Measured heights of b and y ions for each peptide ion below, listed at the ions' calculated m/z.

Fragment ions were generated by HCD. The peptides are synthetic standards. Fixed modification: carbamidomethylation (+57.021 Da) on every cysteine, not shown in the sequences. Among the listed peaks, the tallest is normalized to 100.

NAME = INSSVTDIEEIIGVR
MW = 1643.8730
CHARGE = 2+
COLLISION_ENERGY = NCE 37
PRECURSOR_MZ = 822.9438
m/e | RA | ion
----- | ----- | -----
175.119 | 22 | y1+
228.134 | 28 | b2+
315.166 | 9 | b3+
331.209 | 14 | y3+
444.293 | 10 | y4+
557.377 | 13 | y5+
686.420 | 19 | y6+
815.462 | 28 | y7+
928.546 | 50 | y8+
1043.573 | 33 | y9+
1144.621 | 100 | y10+
1243.689 | 28 | y11+
1330.721 | 11 | y12+
1417.753 | 29 | y13+

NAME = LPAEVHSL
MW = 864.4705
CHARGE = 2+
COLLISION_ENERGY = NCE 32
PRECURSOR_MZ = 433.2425
m/e | RA | ion
----- | ----- | -----
110.071 | 26 | imm(H)
132.102 | 53 | y1+
211.144 | 10 | b2+
219.134 | 41 | y2+
356.193 | 43 | y3+
367.695 | 24 | b7++
376.701 | 100 | y7++
455.261 | 14 | y4+
584.304 | 17 | y5+
647.351 | 3 | b6+
655.341 | 55 | y6+
734.383 | 13 | b7+
752.394 | 31 | y7+

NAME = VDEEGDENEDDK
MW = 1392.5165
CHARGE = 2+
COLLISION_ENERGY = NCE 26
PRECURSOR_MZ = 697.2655
m/e | RA | ion
----- | ----- | -----
147.113 | 4 | y1+
215.103 | 53 | b2+
262.140 | 12 | y2+
344.145 | 29 | b3+
377.167 | 12 | y3+
461.175 | 3 | y8++
473.188 | 15 | b4+
506.209 | 8 | y4+
525.697 | 3 | y9++
530.209 | 2 | b5+
590.218 | 12 | y10++
620.252 | 18 | y5+
645.236 | 4 | b6+
647.731 | 7 | y11++
749.295 | 19 | y6+
774.279 | 2 | b7+
864.322 | 17 | y7+
921.343 | 100 | y8+
1017.364 | 2 | b9+
1050.386 | 50 | y9+
1132.391 | 2 | b10+
1179.428 | 36 | y10+
1247.418 | 1 | b11+
1294.455 | 34 | y11+